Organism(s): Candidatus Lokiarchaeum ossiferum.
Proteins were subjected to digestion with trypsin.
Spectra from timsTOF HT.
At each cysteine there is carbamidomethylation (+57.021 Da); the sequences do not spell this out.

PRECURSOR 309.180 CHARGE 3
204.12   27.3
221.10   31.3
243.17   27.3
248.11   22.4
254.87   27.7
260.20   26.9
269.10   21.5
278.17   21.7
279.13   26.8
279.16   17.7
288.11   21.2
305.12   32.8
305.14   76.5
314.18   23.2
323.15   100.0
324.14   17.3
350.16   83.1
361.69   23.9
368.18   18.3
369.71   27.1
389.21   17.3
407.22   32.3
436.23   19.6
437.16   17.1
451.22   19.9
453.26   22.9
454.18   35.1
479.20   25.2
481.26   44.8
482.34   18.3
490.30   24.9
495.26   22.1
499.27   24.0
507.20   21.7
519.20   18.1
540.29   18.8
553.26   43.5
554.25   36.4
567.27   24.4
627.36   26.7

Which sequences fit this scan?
{"IGQHMVLK": "very likely"}

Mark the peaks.
243.17 → y_2-NH3
260.20 → y_2
314.18 → y_5²⁺
436.23 → b_4
490.30 → y_4
567.27 → b_5
627.36 → y_5

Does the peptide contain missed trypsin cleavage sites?
None present.

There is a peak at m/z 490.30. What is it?
mz=490.30; ion=y_4; description=the last 4 residues (MVLK), charge 1+

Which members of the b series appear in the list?
b4 and b5.

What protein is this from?
Methionine aminopeptidase (NEF87_004454, A0ABY6I018), residues 305 to 312.